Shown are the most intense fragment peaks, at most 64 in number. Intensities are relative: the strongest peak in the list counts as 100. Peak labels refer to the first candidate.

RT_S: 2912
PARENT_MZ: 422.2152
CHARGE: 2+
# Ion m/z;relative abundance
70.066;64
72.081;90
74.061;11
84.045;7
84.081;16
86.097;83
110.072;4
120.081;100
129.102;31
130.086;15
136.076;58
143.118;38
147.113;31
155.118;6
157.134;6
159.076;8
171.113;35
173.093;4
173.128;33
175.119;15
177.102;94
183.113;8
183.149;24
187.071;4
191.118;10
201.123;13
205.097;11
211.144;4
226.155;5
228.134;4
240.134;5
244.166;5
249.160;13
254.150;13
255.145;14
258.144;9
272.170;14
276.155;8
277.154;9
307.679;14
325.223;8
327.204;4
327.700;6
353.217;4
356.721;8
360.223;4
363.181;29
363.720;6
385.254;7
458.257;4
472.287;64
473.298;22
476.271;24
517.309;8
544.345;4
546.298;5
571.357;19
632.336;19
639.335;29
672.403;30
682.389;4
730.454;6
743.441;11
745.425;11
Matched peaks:
147.113,y1
276.155,y2
476.271,y4
639.335,y5
205.097,b2
129.102,y1-H2O
130.086,y1-NH3
258.144,y2-H2O
458.257,y4-H2O
177.102,a2
84.045,immonium E-H2O
84.081,immonium K-NH3
86.097,immonium L/I
120.081,immonium F
136.076,immonium Y
Call: GFYLSEK
ID confidence: 0.99
Modified residues: none
Elemental formula: C40H58N8O12
Monoisotopic mass: 842.4174 Da
Cleavages seen: 4 of 6
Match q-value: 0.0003
Source protein: TonB-dependent receptor domain protein (PBR_1380, D8DSX8)
Protein positions: 277-283
Organism: Segatella baroniae
Residues whose order the peaks leave open: G1-F2, L4-S5
Probable co-eluting peptide: VATVSLPR/2 at m/z 421.76, with b2 171.113, y1 175.119, y2 272.170, y3 385.254, y4 472.287, y5 571.357, y6 672.403, y7 743.441

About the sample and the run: Sample origin: Segatella baroniae B14. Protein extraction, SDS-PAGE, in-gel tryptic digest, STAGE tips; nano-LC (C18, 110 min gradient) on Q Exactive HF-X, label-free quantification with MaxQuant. Recorded for this sample: strain: B14; material: cells; medium: M2-B. The protease here was trypsin. The fragmentation method was HCD.